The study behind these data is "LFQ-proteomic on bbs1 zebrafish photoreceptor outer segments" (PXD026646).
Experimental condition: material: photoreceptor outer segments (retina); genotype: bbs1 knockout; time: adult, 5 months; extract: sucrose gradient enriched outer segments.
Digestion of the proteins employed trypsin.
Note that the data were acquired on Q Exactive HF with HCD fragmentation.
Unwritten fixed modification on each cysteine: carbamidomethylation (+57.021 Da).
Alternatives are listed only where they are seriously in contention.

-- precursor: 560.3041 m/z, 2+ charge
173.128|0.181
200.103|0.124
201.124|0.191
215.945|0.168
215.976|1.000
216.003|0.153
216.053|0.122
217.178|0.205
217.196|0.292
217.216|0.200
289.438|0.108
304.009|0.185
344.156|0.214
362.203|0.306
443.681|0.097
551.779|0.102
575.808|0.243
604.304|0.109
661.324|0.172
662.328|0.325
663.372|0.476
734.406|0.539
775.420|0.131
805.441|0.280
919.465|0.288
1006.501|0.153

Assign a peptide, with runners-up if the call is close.
LSNAATTVTNK - near certain, 99%

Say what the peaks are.
y7 734.406, y6 663.372, y3 362.203, y8 805.441, internal SNAA 344.156, b2 201.124, a2 173.128

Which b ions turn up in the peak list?
b2.

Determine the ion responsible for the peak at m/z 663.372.
That peak, m/z 663.372, is y6: the last 6 residues (TTVTNK), charge 1+.